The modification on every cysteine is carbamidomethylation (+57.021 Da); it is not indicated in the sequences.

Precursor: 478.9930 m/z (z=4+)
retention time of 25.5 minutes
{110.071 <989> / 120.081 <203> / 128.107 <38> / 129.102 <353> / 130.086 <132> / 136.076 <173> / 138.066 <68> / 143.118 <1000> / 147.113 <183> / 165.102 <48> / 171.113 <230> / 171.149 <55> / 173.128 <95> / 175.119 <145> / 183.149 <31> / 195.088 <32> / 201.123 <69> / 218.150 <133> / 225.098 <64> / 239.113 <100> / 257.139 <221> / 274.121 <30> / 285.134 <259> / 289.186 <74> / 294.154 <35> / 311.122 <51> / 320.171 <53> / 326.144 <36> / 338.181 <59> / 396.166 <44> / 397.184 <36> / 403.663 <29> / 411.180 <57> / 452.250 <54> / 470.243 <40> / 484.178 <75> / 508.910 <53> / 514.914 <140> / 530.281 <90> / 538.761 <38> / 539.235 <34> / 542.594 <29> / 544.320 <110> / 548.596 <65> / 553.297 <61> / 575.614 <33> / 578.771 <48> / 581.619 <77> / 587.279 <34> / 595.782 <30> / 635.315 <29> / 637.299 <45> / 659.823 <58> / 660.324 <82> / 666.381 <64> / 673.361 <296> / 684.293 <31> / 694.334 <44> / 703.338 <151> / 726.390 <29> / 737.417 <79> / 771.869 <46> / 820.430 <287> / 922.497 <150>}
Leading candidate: AVVTHSSGN(deam)HGQALTYAAK (prob. 0.98)
Calculated mass: 1911.9439 Da
Precursor error: -0.5 ppm
Share of listed intensity explained: 64%
Protein's organism: Homo sapiens
Observed mass: 1911.943 Da
Residues whose order the peaks leave open: A1-V2, S7-N9, G11-Q12
What each peak is: 143.118: a2, 110.071: immonium H, 129.102: y1-H2O, 171.113: b2, 147.113: y1, 136.076: immonium Y, 703.338: y14++, 922.497: y9, 514.914: y15+++, 218.150: y2, 130.086: y1-NH3, 239.113: internal TH, 530.281: y10++, 660.324: y13++ isotope, 737.417: y7, 581.619: y17+++, 289.186: y3, 201.123: y2-NH3, 548.596: y16+++, 225.098: internal HS, 666.381: y6, 553.297: y5, 338.181: internal VTH, 659.823: y13++, 452.250: y4, 320.171: internal VTH-H2O, 771.869: y15++, 694.334: y14-H2O++, 326.144: internal THS, 195.088: internal HG

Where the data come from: The material is from Homo sapiens. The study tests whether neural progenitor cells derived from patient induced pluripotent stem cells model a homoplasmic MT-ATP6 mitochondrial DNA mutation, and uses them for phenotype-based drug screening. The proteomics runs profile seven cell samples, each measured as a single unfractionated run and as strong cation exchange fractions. The sample: method: strong cation exchange fractionation; extract: strong cation exchange peptide fraction; fraction: SCX fraction X. The enzyme used for digestion was trypsin. Tandem mass spectra were obtained by HCD.